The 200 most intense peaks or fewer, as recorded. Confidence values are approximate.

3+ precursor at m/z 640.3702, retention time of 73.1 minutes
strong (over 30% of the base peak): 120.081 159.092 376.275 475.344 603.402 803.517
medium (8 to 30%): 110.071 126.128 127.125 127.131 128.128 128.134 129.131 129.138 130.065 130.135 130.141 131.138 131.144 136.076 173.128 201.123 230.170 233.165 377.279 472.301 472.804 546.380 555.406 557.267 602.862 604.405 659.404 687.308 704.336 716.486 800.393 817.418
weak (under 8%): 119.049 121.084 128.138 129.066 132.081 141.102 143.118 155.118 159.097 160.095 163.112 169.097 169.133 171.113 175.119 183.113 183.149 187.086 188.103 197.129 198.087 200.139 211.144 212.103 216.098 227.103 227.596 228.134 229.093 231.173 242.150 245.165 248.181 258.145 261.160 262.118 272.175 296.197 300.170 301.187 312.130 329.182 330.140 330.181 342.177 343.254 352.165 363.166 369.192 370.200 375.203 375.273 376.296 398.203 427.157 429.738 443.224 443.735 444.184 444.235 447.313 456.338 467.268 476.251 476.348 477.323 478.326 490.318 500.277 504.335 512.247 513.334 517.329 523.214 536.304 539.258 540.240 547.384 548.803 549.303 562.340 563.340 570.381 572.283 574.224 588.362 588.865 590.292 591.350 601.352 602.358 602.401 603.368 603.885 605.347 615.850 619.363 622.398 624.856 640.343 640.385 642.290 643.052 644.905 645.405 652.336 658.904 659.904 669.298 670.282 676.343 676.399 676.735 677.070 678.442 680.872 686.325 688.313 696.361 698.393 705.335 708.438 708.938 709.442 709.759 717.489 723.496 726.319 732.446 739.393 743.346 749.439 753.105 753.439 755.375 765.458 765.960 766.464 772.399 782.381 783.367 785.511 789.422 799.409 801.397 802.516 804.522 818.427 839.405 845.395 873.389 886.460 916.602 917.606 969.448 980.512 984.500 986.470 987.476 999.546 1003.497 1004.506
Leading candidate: IFNTNNLWISLGAVK[+229.1629]
Probability correct: 99%
Mods: a TMT 6/10/11-plex tag on K15; Bonds covered: 13 of 14; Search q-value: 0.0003; Protein: UTP--glucose-1-phosphate uridylyltransferase (Ugp2, Q91ZJ5); Neutral mass: 1918.089 Da; Stretches of unproven order: I1-F2
Peaks accounted for: 603.402 y4, 376.275 y1, 159.092 immonium W, 120.081 immonium F, 475.344 y2, 803.517 y6, 230.170 whole tag, 127.125 reporter, 130.135 reporter, 129.131 reporter, 128.128 reporter, 546.380 y3, 131.138 reporter, 130.141 reporter, 129.138 reporter, 127.131 reporter, 128.134 reporter, 173.128 int IS-CO, 604.405 y4 iso1, 233.165 a2, 800.393 b7-NH3, 704.336 b6, 131.144 reporter, 716.486 y5, 817.418 b7, 126.128 reporter, 377.279 y1 iso1, 201.123 int IS, 687.308 b6-NH3, 476.348 y2 iso1, 258.145 int SLG, 804.522 y6 iso1, 216.098 int NT, 272.175 int LW-CO, 986.470 b8-NH3, 261.160 b2, 121.084 immonium F iso1, 916.602 y7, 300.170 int LW, 547.384 y3 iso1, 799.409 b7-H2O, 342.177 int NNL, 818.427 b7 iso1, 443.224 int TNNL, 171.113 int LG, 717.489 y5 iso1, 801.397 b7-NH3 iso1, 129.066 int GA, 160.095 immonium W iso1, 183.113 int IS-H2O, 375.203 b3, 229.093 int NN, 444.184 int NTNN, 1003.497 b8, 262.118 int FN, 688.313 b6-NH3 iso1, 987.476 b8-NH3 iso1, 330.140 int NTN, 917.606 y7 iso1, 188.103 int NT-CO, 705.335 b6 iso1, 686.325 b6-H2O, 572.283 b5-H2O, 228.134 int NL, 329.182 int SLGA, 676.343 a6, 590.292 b5, 143.118 int LG-CO, 128.138 reporter, 200.139 int NL-CO, 785.511 y6-H2O, 1004.506 b8 iso1, 312.130 int NTN-H2O, 476.251 b4, 242.150 int LGA, 231.173 whole tag iso1, 789.422 a7, 198.087 int NT-H2O, 363.166 int FNT

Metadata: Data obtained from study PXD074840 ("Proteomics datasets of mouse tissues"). The sample originates from Mus musculus. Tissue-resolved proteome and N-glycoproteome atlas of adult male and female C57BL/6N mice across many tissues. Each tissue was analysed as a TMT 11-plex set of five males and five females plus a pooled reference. Sample conditions: strain: C57BL/6N; sex: male and female mixed in TMT set. The protease used was trypsin. The mass spectrometer used was Orbitrap Exploris 240, with HCD as the fragmentation method.